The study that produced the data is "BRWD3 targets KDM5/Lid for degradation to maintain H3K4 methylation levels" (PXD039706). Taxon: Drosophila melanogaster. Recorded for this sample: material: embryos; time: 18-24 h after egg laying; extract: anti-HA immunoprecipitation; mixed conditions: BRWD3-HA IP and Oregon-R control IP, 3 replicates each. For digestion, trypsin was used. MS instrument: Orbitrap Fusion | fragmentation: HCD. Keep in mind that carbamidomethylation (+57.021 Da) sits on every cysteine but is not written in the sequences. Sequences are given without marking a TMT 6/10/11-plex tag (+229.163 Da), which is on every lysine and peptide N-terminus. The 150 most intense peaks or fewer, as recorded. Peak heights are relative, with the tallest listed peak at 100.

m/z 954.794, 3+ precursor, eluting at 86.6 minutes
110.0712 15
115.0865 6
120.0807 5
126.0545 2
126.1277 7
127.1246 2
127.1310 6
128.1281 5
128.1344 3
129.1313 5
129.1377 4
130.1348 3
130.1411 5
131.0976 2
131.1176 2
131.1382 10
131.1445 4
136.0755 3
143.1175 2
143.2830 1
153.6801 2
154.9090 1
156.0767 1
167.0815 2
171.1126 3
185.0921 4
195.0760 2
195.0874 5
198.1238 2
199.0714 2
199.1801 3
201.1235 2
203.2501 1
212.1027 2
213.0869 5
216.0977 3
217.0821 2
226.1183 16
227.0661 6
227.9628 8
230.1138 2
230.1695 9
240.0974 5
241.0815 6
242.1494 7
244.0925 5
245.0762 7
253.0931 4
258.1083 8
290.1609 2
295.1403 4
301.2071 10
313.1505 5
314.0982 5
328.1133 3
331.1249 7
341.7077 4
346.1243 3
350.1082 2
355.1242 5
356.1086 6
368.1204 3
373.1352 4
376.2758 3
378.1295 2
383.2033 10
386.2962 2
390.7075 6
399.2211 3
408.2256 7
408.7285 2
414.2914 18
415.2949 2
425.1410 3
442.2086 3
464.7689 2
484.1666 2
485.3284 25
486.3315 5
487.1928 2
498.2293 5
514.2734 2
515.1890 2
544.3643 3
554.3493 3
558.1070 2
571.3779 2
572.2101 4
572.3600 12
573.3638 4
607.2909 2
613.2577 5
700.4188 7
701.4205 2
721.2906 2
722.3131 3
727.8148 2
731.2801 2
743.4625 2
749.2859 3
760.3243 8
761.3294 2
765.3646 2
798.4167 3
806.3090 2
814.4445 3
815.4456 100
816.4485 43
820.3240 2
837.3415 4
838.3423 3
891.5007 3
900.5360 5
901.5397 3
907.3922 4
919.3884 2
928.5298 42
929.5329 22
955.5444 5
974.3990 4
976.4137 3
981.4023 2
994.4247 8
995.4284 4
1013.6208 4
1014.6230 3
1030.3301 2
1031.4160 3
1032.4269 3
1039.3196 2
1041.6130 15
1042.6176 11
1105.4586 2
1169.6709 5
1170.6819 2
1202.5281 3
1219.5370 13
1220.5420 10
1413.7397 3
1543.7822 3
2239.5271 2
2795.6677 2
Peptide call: AIASQDLLQEDETPQSFFDDHGLG
Match probability: 99%
Other candidates: none
Modifications: only the fixed ones
Elemental formula: C122[13C]4H189N30[15N]O45
Calculated mass: 2861.3558 Da
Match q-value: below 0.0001
Source protein: AP complex subunit sigma (AP-1sigma, Q9VCF4)
Position in protein: 134-157
Neutral mass: 2861.360 Da
Peak assignments: 815.4456 (b6) | 816.4485 (b6 iso1) | 928.5298 (b7) | 485.3284 (b3) | 929.5329 (b7 iso1) | 414.2914 (b2) | 226.1183 (int PQ) | 110.0712 (imm H) | 1041.6130 (b8) | 1219.5370 (y11) | 572.3600 (b4) | 1042.6176 (b8 iso1) | 1220.5420 (y11 iso1) | 383.2033 (y4) | 131.1382 (reporter ion) | 301.2071 (b1) | 230.1695 (whole tag) | 994.4247 (y9) | 760.3243 (y7) | 258.1083 (int QE) | 245.0762 (int ED) | 242.1494 (int LQ) | 331.1249 (int SQD) | 700.4188 (b5) | 126.1277 (reporter ion) | 227.0661 (int ED-18) | 127.1310 (reporter ion) | 613.2577 (y6) | 128.1281 (reporter ion) | 129.1313 (reporter ion) | 120.0807 (imm F) | 130.1411 (reporter ion) | 195.0874 (int HG) | 498.2293 (y5) | 900.5360 (a7) | 313.1505 (int PQS) | 244.0925 (int QD) | 355.1242 (int QED-18) | 240.0974 (int QE-18) | 486.3315 (b3 iso1) | 1169.6709 (b9) | 129.1377 (reporter ion) | 253.0931 (int DH) | 295.1403 (int PQS-18) | 131.1445 (reporter ion) | 1013.6208 (a8) | 995.4284 (y9 iso1) | 373.1352 (int QED) | 907.3922 (y8) | 573.3638 (b4 iso1) | 128.1344 (reporter ion) | 368.1204 (int DDH) | 346.1243 (int DET) | 425.1410 (int DDHG) | 216.0977 (int SQ) | 130.1348 (reporter ion) | 722.3131 (int PQSFFD) | 328.1133 (int DET-18) | 976.4137 (y9-18) | 171.1126 (y2-18) | 554.3493 (b4-18) | 544.3643 (a4) | 901.5397 (a7 iso1) | 1014.6230 (a8 iso1) | 1413.7397 (b11) | 798.4167 (b6-17) | 386.2962 (a2) | 198.1238 (int PQ-28) | 415.2949 (b2 iso1) | 127.1246 (reporter ion) | 1170.6819 (b9 iso1) | 761.3294 (y7 iso1) | 217.0821 (int ED-28) | 607.2909 (int PQSFF) | 515.1890 (int FDDH) | 378.1295 (int FDD) | 1105.4586 (y10-17) | 230.1138 (int QE-28) | 701.4205 (b5 iso1)